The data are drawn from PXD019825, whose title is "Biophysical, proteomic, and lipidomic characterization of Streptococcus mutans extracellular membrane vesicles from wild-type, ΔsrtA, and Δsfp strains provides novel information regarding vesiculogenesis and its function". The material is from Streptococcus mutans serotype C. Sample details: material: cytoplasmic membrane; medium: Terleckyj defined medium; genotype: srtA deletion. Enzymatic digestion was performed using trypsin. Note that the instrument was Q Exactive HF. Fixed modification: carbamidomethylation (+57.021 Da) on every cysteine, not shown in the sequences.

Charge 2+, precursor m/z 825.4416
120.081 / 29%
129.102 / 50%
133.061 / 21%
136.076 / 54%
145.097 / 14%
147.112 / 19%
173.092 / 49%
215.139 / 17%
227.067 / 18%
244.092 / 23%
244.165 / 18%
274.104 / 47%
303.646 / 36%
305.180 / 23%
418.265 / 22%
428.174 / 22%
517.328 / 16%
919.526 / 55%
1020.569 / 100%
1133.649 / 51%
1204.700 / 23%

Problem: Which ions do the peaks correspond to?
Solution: y1 147.112, y3 305.180, y4 418.265, y5 517.328, y9 919.526, y10 1020.569, y11 1133.649, y12 1204.700, b2 173.092, y1-H2O 129.102, b5-H2O 428.174, a2 145.097, internal-LT 215.139, internal-ASD 274.104

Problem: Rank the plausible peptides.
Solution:
1) TASDAALTGMTIVLTGK	near certain